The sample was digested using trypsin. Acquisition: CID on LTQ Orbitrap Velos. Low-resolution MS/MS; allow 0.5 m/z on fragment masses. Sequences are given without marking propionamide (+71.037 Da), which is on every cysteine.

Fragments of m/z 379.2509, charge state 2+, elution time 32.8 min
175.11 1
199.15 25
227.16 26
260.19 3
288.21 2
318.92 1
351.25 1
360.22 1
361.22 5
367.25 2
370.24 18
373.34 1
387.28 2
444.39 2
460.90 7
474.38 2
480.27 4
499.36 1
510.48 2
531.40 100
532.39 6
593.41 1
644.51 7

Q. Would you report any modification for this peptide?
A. No, none.

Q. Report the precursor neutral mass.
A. Using (m/z − 1.00728) × 2, the mass is 756.487 Da.

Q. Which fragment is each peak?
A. 175.11 y1; 288.21 y2; 387.28 y3; 531.40 y5; 644.51 y6; 227.16 b2; 199.15 a2; 532.39 y5+i

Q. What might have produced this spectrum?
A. ILGSVLR (almost certain)

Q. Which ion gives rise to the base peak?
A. For m/z 531.40, the assignment is y5: the last 5 residues (GSVLR), charge 1+.

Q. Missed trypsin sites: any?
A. No.